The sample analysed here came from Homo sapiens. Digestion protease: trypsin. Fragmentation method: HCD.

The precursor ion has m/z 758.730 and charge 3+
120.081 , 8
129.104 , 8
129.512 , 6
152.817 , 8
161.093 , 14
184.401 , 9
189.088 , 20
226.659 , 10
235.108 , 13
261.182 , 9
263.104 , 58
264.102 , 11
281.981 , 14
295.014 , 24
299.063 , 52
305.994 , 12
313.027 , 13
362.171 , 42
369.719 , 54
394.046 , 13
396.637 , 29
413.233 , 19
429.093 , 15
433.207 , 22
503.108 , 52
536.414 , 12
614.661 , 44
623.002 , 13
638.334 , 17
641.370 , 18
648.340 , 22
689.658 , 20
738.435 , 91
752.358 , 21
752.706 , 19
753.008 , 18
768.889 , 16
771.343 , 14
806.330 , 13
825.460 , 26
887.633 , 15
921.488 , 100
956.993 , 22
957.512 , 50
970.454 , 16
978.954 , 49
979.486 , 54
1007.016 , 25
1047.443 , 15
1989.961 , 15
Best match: DFVAPHLAQPTGSQSPPPGSKR
Probability: 0.90
Modified residues: none
Molecular formula: C100H156N30O31
Matched intensity: 45%
Protein's organism: Homo sapiens
Measured neutral mass: 2273.168 Da
Order not fixed by the main ion series: D1-F2, P5-Q9, P10-Q14, P17-R22
Annotated peaks: y18(2+) 921.488, y7 738.435, b2 263.104, y7(2+) 369.719, b9 979.486, b3 362.171, y8 825.460, y19(2+) 956.993, b4 433.207, y13(2+) 648.340, y8(2+) 413.233, y6 641.370, b15(2+) 768.889, a2 235.108, imm. F 120.081